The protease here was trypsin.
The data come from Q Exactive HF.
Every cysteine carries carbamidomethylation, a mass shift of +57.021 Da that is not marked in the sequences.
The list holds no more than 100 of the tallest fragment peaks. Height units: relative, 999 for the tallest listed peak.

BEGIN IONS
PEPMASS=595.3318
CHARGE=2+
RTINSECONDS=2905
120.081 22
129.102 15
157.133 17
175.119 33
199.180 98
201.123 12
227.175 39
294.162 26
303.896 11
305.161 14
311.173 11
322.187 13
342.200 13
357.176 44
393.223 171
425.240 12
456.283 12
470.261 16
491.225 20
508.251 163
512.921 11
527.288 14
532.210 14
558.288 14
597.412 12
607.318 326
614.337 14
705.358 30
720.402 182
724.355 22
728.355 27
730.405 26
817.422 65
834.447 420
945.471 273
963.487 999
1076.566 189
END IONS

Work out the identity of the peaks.
175.119 [y1]; 322.187 [y2]; 393.223 [y3]; 508.251 [y4]; 607.318 [y5]; 720.402 [y6]; 834.447 [y7]; 963.487 [y8]; 1076.566 [y9]; 227.175 [b2]; 470.261 [b4]; 305.161 [y2-NH3]; 491.225 [y4-NH3]; 817.422 [y7-NH3]; 945.471 [y8-H2O]; 199.180 [a2]; 357.176 [LEN internal]; 120.081 [F immonium]

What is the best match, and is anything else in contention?
LLENLVDAFR 0.99

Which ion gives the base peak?
The peak at m/z 963.487 is the ion y8, which here means the last 8 residues (ENLVDAFR), charge 1+.

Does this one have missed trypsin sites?
None were missed.

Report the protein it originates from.
Uncharacterized protein (PPAR00522_LOCUS18841, A0A7S0VHJ8, Polytomella parva), residues 236 to 245.

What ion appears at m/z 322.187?
The peak at m/z 322.187 comes from y2, that is, the last 2 residues (FR), charge 1+.